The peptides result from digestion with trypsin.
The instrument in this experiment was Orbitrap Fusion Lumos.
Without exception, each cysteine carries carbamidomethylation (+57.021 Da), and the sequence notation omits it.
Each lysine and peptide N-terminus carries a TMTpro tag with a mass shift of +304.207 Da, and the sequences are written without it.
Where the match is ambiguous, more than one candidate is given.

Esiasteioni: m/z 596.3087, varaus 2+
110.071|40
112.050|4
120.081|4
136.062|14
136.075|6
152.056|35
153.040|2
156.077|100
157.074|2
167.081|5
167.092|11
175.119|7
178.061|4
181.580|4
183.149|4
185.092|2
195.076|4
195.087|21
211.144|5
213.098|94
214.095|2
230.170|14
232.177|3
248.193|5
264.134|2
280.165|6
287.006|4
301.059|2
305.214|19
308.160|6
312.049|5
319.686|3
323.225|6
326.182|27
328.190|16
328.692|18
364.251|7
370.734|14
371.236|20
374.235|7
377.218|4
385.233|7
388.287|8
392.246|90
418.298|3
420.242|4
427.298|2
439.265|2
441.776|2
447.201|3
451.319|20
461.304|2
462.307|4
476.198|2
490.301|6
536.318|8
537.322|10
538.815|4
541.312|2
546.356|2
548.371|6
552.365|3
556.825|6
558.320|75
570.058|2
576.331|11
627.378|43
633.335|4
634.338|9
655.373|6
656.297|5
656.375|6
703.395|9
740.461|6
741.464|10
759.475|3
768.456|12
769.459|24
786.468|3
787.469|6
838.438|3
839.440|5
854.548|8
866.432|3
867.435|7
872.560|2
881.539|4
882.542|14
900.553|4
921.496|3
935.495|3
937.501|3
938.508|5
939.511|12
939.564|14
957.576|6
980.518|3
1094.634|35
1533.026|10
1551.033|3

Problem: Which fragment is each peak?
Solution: y1 (156.077), y2 (213.098), y3 (326.182), y4 (439.265), y5 (536.318), b1 (392.246), b3 (656.297), b5 (866.432), y2-H2O (195.087), b3-H3PO4 (558.320), b4-H3PO4 (655.373), b5-H3PO4 (768.456), b6-H3PO4 (881.539), a1 (364.251), a2 (461.304), a5 (838.438), internal-PL-CO (183.149), internal-PL (211.144), immonium H (110.071), whole tag (305.214)

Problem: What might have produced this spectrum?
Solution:
1) SPS[Phospho]PLLGH	very high, 99%

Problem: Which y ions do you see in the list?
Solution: y1, y2, y3, y4 and y5.

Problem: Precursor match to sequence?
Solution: Error +0.6 ppm vs. calculated m/z 596.3083.